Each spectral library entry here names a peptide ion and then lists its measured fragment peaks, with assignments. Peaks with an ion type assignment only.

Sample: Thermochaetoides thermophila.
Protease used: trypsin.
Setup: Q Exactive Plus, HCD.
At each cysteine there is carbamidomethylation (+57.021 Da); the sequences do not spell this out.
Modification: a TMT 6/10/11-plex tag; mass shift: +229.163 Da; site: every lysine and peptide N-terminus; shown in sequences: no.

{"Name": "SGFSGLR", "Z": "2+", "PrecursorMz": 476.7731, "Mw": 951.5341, "peaks": [[778.4315, 226, "b6"], [750.4335, 251, "a6"], [665.3448, 1000, "b5"], [647.3332, 88, "b5-H2O"], [636.3447, 191, "y6"], [608.3237, 212, "b4"], [580.3267, 72, "a4"], [521.2915, 198, "b3"], [493.2963, 91, "a3"], [467.7689, 216, "precursor-H2O++"], [374.2226, 86, "b2"], [317.2011, 107, "b1"], [271.1756, 103, "y2-NH3"], [230.1696, 800, "cleaved tag"], [175.1185, 841, "y1"], [158.0920, 256, "y1-NH3"], [120.0806, 101, "immonium F"], [112.0867, 95, "immonium R-NH3"]]}
Estimated confidence: high, 99%